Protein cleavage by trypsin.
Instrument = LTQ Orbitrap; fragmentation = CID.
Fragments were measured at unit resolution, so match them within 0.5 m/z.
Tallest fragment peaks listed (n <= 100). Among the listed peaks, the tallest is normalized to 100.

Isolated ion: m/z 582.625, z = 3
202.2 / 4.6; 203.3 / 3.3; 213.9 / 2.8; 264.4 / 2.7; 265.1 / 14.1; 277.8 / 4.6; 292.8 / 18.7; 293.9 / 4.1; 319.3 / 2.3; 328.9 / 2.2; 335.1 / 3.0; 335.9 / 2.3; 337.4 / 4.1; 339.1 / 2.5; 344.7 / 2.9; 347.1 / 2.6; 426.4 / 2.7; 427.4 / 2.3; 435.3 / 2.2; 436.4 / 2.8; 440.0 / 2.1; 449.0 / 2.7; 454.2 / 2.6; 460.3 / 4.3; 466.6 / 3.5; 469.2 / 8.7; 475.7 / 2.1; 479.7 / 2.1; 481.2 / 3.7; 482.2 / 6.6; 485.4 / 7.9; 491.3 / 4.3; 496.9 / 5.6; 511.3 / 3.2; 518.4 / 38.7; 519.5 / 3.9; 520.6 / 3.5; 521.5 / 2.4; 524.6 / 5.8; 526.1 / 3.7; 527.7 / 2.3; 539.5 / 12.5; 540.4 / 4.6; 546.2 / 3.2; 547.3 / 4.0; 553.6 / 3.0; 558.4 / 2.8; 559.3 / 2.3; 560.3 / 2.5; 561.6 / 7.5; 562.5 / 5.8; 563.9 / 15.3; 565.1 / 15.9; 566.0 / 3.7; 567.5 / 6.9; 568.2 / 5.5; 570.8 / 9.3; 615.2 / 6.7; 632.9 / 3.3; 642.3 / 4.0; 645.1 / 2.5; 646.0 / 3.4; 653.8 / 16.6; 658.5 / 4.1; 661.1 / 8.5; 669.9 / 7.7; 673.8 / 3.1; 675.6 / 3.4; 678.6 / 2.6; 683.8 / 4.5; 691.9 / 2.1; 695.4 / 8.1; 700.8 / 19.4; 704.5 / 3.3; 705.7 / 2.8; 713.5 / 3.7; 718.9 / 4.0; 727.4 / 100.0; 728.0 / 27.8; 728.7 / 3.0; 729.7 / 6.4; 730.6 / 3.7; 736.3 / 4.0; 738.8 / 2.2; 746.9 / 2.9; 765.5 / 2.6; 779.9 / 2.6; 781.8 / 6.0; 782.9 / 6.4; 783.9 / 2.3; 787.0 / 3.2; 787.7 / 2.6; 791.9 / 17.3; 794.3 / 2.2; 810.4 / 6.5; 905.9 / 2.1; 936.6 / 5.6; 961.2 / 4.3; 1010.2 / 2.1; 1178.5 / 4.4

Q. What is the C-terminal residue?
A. Residue: lysine (K).

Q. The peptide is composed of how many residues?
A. Residue count: 14.

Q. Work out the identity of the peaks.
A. 265.1 a2 | 460.3 y4 | 653.8 y11++ | 700.8 b11++ | 727.4 y12++

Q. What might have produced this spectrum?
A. YEFNNAYRDILAEK
Assignment confidence: very strong